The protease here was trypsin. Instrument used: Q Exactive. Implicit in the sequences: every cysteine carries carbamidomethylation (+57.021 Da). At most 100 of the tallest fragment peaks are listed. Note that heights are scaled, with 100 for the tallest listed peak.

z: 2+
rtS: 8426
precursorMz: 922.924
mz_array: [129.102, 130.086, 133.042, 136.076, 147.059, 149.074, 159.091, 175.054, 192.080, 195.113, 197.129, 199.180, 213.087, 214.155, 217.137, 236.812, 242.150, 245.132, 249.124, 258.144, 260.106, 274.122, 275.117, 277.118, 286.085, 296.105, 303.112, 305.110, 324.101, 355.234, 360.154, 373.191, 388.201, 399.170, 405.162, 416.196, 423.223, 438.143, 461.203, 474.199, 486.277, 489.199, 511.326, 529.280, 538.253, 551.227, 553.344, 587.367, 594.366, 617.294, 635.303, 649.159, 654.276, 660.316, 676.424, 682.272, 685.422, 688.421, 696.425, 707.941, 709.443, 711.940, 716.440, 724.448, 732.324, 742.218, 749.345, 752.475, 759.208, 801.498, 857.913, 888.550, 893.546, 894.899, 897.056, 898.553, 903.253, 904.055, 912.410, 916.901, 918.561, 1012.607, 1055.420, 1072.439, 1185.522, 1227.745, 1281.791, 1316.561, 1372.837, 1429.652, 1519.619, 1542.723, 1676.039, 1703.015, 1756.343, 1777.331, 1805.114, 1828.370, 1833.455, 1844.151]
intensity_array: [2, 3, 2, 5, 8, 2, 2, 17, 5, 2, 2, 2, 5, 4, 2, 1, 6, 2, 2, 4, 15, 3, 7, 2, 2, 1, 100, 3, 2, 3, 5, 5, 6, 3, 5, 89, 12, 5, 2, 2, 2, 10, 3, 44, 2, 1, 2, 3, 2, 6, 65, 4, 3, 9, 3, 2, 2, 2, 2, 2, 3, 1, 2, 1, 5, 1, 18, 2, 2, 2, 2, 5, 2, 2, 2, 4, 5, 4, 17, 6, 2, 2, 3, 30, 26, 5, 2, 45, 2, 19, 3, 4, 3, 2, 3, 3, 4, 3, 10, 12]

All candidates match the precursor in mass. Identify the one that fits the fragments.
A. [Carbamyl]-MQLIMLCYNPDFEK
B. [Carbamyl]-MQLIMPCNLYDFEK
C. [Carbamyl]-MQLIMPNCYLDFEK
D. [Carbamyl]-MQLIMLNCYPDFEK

A fits best. b and y ions matched in the spectrum: 15 for A, 11 for B, 11 for C and 13 for D.

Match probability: 0.90
Matched peaks: 423.223 (y3), 538.253 (y4), 635.303 (y5), 749.345 (y6), 912.410 (y7), 1072.439 (y8), 1185.522 (y9), 1316.561 (y10), 1429.652 (y11), 1542.723 (y12), 175.054 (b1), 303.112 (b2), 416.196 (b3), 529.280 (b4), 660.316 (b5), 129.102 (y1-H2O), 130.086 (y1-NH3), 258.144 (y2-H2O), 617.294 (y5-H2O), 732.324 (y6-NH3), 1055.420 (y8-NH3), 286.085 (b2-NH3), 399.170 (b3-NH3), 147.059 (a1), 275.117 (a2), 388.201 (a3), 213.087 (internal PD), 214.155 (internal QL-CO), 217.137 (internal IM-CO), 242.150 (internal QL), 245.132 (internal IM), 249.124 (internal FE-CO), 274.122 (internal LC), 277.118 (internal FE), 296.105 (internal CY-CO), 324.101 (internal CY), 355.234 (internal QLI), 360.154 (internal PDF), 405.162 (internal MLC), 438.143 (internal CYN), 474.199 (internal NPDF), 486.277 (internal QLIM), 489.199 (internal PDFE), 551.227 (internal LCYN), 133.042 (imm. C(cam)), 136.076 (imm. Y)